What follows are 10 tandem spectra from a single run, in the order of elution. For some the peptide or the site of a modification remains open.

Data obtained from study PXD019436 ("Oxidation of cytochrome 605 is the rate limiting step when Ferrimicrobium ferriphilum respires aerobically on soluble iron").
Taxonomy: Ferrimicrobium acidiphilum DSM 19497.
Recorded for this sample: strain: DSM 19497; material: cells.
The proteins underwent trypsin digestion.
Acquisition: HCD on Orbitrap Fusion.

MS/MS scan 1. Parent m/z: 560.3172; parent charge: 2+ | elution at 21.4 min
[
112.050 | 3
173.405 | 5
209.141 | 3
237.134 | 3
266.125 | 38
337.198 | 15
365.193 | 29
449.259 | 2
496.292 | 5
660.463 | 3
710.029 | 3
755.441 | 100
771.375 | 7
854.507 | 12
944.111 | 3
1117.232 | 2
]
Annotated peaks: 209.141 HV-CO internal, 237.134 HV internal, 266.125 b3, 337.198 a4, 365.193 b4, 496.292 y9++, 755.441 y7, 854.507 y8
What it could be:
- AGHVPLSPSVR 0.85
Modifications: none | Calculated monoisotopic mass: 1118.6196 Da | Bonds covered: 3 of 10 | Order not fixed by the main ion series: A1-G2, P5-R11

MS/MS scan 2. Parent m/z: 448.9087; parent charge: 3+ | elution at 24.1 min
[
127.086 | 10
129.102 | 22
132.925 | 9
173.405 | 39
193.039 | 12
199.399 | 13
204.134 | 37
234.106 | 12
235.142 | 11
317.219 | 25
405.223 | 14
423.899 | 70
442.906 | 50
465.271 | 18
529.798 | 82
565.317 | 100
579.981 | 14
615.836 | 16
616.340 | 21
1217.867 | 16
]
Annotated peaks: 129.102 y1-H2O, 204.134 y2, 317.219 y3, 442.906 p-H2O+++, 465.271 y8++, 529.798 y9++, 565.317 y10++, 615.836 y11++, 616.340 y11++ iso1
What it could be:
- GGTAEDRQ[+0.9840]VILGK 0.90
Modifications: deamidation on Q8 | Calculated monoisotopic mass: 1343.7045 Da | Bonds covered: 6 of 12 | Order not fixed by the main ion series: D6-I10, G12-K13

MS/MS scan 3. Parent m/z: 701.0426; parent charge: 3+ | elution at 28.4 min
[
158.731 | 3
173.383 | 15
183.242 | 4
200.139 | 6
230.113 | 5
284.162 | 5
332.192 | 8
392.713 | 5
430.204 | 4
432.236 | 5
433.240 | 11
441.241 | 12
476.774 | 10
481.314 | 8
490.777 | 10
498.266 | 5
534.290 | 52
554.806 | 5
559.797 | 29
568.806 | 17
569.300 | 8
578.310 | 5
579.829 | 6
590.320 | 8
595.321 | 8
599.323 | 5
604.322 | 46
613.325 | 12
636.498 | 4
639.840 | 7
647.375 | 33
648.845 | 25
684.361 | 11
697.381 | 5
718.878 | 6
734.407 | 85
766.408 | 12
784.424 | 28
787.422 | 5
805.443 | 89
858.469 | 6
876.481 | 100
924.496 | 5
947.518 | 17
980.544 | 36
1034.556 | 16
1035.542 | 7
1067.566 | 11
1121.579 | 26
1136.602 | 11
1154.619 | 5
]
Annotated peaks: 200.139 b2, 230.113 SAA internal, 284.162 SPV internal, 332.192 y4, 392.713 b8++, 432.236 b9-H2O++, 433.240 y5, 441.241 b9++, 481.314 b5, 490.777 b10++, 534.290 y6, 568.806 b12-H2O++, 569.300 b12-NH3++, 604.322 b13-H2O++, 613.325 b13++, 639.840 b14-H2O++, 647.375 y7, 648.845 b14++, 684.361 b15++, 697.381 b7, 718.878 b16-H2O++, 734.407 y8, 766.408 b8-H2O, 784.424 b8, 787.422 y9-H2O, 805.443 y9, 858.469 y10-H2O, 876.481 y10, 947.518 y11, 980.544 b10, 1034.556 y12, 1067.566 b11, 1121.579 y13, 1136.602 b12-H2O, 1154.619 b12
What it could be:
- KAPALTN[+0.9840]SPVSSAAASITTGGAK 0.95
Modifications: deamidation on N7 | Calculated monoisotopic mass: 2100.1063 Da | Bonds covered: 15 of 22 | Order not fixed by the main ion series: K1-A2, P3-L5, T6-N7, G20-K23

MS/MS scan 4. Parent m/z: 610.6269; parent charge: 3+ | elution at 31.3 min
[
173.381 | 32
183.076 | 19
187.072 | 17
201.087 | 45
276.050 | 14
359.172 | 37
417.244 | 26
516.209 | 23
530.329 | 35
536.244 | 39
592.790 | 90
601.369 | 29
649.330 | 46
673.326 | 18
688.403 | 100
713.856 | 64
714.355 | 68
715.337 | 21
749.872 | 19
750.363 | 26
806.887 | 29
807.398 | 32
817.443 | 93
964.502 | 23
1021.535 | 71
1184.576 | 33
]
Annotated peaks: 201.087 y2-NH3, 536.244 b9++, 592.790 b10++, 649.330 b11++, 713.856 b12++, 714.355 b12++ iso1, 806.887 b14++, 1184.576 b10
What it could be:
- IAHDTDRDFILEADQA 0.90
Modifications: none | Calculated monoisotopic mass: 1828.8592 Da | Bonds covered: 5 of 15 | Order not fixed by the main ion series: I1-F9, A13-D14, Q15-A16

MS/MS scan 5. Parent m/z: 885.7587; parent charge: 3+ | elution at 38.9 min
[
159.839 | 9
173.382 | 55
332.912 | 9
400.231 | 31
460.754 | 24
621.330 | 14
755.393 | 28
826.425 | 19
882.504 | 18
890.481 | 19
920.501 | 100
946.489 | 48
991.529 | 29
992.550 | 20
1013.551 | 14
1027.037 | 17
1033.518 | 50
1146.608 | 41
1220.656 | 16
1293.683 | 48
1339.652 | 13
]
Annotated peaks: 400.231 y4, 460.754 y8++, 755.393 b8, 826.425 b9, 920.501 y8, 991.529 y9, 1220.656 y11
What it could be:
- AGEADIVVAGGMESM[+15.9949]TQAPYFLPGAR selected as M+1 0.30
- AGEADIVVAGGM[+15.9949]ESMTQAPYFLPGAR selected as M+1 0.25

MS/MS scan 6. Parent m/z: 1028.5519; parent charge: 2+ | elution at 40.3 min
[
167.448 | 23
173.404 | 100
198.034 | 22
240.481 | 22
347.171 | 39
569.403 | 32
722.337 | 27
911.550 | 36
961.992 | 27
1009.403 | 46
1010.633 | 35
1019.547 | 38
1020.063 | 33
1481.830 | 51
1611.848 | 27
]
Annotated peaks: 347.171 b3, 569.403 y5, 911.550 y8, 1010.633 y9, 1019.547 p-H2O++, 1481.830 y14
What it could be:
- QAFVEGDADLVEVNPLIVK 0.90
Modifications: none | Calculated monoisotopic mass: 2055.0888 Da | Bonds covered: 5 of 18 | Order not fixed by the main ion series: Q1-F3, V4-E5, G6-L10, E12-N14, P15-K19

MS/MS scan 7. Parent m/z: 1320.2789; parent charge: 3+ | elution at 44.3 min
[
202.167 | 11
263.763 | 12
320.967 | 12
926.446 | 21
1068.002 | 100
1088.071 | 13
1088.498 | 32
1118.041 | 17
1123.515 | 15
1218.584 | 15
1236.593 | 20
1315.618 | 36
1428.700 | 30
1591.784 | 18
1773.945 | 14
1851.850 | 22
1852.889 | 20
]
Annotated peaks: 926.446 y15++, 1068.002 y18++, 1088.498 y9, 1123.515 b12, 1218.584 b13-H2O, 1236.593 b13, 1315.618 y11, 1428.700 y12
What it could be:
- AIM[+15.9949]DAASGGYGLIDGTDTVPADPYYLNLAN[+0.9840]EYSYNVK 0.30
- AIM[+15.9949]DAASGGYGLIDGTDTVPADPYYLNLANEYSYN[+0.9840]VK 0.25

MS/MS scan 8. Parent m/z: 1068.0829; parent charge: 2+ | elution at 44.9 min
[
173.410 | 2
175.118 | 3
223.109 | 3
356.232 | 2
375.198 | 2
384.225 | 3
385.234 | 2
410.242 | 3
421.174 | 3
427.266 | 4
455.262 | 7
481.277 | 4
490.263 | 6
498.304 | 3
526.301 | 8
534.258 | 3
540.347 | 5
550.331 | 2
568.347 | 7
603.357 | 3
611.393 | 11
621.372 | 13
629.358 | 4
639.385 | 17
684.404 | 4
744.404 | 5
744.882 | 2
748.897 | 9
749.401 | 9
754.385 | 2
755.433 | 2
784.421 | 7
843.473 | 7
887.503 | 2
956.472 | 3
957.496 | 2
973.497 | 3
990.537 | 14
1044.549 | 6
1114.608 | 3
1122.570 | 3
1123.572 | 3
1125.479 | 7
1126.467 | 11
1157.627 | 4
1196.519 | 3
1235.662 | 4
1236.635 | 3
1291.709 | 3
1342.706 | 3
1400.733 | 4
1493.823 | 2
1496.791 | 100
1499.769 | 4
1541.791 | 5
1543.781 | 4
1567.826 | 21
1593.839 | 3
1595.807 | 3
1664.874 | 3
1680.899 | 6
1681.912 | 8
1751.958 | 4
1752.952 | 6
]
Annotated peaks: 175.118 y1, 356.232 a5, 375.198 y3, 384.225 b5, 427.266 a6, 455.262 b6, 540.347 a7, 550.331 b7-H2O, 568.347 b7, 611.393 a8, 621.372 b8-H2O, 639.385 b8, 684.404 y6, 748.897 y14++, 749.401 y14++ iso1, 755.433 y7, 784.421 y15++, 956.472 y8-NH3, 973.497 y8, 1044.549 y9, 1157.627 y10, 1342.706 y12, 1496.791 y14, 1567.826 y15, 1680.899 y16, 1681.912 y16 iso1, 1751.958 y17, 1752.952 y17 iso1
What it could be:
- GGVGLALAPGGQIAW[+31.9898]APVIAER 0.90
Modifications: dioxidation on W15 | Calculated monoisotopic mass: 2134.1535 Da | Bonds covered: 12 of 21 | Order not fixed by the main ion series: G1-L5, P9-G10, G11-Q12, P17-I19, A20-E21

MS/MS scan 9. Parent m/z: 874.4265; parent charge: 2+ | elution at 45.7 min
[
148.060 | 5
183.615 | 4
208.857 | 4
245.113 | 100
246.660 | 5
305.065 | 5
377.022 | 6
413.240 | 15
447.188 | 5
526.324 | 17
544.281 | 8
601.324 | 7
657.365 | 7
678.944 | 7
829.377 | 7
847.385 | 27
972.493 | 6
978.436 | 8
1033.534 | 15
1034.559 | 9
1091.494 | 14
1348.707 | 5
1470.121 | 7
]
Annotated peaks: 148.060 y1, 245.113 y2, 413.240 b4, 447.188 PAYD internal, 526.324 b5, 657.365 b6, 1091.494 y10
What it could be:
- EVLALMPAYDLTGEPE 0.90
Modifications: none | Calculated monoisotopic mass: 1746.8386 Da | Bonds covered: 5 of 15 | Order not fixed by the main ion series: E1-A4, P7-E14

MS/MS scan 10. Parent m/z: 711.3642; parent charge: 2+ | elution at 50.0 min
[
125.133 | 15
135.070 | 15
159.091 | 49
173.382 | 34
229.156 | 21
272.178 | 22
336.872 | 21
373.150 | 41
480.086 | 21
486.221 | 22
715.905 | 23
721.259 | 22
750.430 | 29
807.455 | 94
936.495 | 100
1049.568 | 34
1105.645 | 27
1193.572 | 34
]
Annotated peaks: 159.091 imm W, 229.156 y2, 373.150 b3, 750.430 y6, 807.455 y7, 936.495 y8, 1049.568 y9, 1193.572 b10
What it could be:
- GEWIEGFFARPL 0.90
Modifications: none | Calculated monoisotopic mass: 1420.7139 Da | Bonds covered: 5 of 11 | Order not fixed by the main ion series: G1-W3, F7-R10, P11-L12